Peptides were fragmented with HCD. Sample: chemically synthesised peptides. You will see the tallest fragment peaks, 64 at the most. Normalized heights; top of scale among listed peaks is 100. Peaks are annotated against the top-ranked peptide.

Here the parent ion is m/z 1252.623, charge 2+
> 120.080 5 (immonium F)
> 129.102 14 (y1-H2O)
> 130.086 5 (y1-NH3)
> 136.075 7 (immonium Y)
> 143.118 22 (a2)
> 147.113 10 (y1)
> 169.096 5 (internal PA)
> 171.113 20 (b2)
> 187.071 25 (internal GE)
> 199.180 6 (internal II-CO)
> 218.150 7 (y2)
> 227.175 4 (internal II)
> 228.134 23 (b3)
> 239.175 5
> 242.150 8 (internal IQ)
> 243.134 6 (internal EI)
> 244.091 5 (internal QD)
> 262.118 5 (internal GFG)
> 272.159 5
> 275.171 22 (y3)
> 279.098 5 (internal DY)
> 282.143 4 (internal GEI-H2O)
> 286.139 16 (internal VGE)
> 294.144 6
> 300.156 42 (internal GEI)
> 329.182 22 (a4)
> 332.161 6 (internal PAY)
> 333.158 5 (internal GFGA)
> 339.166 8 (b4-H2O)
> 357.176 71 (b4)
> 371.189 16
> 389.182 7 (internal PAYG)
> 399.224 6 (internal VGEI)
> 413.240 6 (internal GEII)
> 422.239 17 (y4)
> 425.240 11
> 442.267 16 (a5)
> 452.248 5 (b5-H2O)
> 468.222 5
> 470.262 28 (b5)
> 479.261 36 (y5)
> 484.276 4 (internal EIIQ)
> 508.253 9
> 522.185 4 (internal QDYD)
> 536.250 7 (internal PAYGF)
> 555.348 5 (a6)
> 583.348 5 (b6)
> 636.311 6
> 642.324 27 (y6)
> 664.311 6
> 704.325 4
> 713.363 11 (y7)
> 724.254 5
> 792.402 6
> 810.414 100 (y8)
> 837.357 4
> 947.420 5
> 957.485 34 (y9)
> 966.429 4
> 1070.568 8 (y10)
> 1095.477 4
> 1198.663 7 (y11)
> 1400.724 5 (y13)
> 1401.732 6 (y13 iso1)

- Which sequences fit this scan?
  AVGEIIQDYDSDKLFPAYGFGAK
Est. probability: 99%

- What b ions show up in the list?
  b2, b3, b4, b5 and b6.

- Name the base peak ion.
  m/z 810.414 is due to y8, that is, the last 8 residues (PAYGFGAK), charge 1+.

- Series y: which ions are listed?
  y1, y2, y3, y4, y5, y6, y7, y8, y9, y10, y11 and y13.